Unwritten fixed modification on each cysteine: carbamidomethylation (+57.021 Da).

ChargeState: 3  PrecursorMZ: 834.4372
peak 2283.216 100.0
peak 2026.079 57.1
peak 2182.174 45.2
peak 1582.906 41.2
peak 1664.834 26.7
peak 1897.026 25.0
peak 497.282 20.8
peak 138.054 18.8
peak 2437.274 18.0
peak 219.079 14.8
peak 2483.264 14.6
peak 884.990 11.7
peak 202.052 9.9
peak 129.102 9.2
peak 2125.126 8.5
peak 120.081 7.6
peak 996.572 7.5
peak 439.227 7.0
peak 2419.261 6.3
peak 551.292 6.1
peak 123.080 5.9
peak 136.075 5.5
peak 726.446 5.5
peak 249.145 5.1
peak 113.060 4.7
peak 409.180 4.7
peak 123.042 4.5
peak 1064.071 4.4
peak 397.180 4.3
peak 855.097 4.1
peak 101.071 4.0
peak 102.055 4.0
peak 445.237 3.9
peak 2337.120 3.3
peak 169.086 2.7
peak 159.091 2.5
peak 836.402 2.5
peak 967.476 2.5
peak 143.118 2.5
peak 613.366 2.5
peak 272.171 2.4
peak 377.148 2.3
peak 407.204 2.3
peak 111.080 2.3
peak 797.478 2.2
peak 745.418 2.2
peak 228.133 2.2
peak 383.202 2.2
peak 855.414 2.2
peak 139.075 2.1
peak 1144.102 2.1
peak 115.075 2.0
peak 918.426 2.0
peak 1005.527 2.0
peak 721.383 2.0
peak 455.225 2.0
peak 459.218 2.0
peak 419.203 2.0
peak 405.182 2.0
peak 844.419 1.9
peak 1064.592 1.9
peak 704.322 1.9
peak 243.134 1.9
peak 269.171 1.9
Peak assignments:
y2 +PR	272.171
y5 +EVI	613.366
y6 +L	726.446
y7 +A	797.478
y9 +AQ	996.572
y14	1582.906
y15++ +W	884.990
y16 +Q	1897.026
y17 +E	2026.079
y18 +V	2125.126
y19 +G	2182.174
y20 +T	2283.216
b2 +AM[Oxidation]	219.079
b4 +TG	377.148
internal LE	243.134
Q immonium	101.071
E immonium	102.055
Y immonium	136.075
W immonium	159.091
Top candidate: AM[Oxidation]TGVEQWPYRAVAQALEVIPR [0.99]
Modifications: oxidation on M2; Calculated mass: 2500.2897 Da; Intensity explained: 59%; Observed mass: 2500.290 Da; Residues whose order the peaks leave open: A1-M2, P9-V13, A14-Q15, E18-I20, P21-R22

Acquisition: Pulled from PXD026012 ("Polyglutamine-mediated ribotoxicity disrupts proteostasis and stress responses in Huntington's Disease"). Organisms in this study: Homo sapiens and Mus musculus. Experimental condition: method: HCD, Orbitrap MS/MS peak list (MaxQuant). The proteins underwent trypsin digestion. Peaks come from MaxQuant's processed lists, in which most multiply charged fragments are given as 1+.